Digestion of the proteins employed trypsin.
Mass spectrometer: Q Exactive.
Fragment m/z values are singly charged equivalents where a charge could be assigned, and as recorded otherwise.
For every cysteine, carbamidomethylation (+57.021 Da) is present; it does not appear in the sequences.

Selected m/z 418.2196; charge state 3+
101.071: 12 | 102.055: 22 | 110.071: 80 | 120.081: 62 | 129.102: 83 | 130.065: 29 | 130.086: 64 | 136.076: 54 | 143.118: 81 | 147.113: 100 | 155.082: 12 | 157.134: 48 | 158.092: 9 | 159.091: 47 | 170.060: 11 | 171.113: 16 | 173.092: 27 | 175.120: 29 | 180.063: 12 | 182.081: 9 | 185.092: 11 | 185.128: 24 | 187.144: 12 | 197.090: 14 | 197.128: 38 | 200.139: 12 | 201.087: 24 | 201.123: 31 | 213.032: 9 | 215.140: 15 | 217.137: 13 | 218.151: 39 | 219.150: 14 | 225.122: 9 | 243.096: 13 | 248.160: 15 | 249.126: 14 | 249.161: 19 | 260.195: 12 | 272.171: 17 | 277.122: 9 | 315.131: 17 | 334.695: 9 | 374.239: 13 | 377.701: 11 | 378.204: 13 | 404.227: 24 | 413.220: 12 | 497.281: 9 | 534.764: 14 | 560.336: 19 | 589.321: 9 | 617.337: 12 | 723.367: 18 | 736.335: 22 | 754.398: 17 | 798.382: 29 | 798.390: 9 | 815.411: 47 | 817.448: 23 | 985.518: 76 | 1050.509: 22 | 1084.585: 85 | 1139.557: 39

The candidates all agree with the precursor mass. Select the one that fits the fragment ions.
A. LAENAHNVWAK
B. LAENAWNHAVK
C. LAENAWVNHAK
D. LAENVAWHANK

Choice A (LAENAHNVWAK). Matched b and y ions per candidate: 10 for A, 7 for B, 8 for C and 5 for D.

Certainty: very high
Fragment assignments: immonium E at 102.055, immonium H at 110.071, y1-H2O at 129.102, y1-NH3 at 130.086, y1 at 147.113, a2 at 157.134, immonium W at 159.091, b2 at 185.128, y2-H2O at 200.139, y2-NH3 at 201.123, y2 at 218.151, int AEN at 315.131, y6^2 at 377.701, y3 at 404.227, y7^2 at 413.220, y9^2 at 534.764, y5 at 617.337, y6 at 754.398, y9-H2O at 1050.509, y10 at 1139.557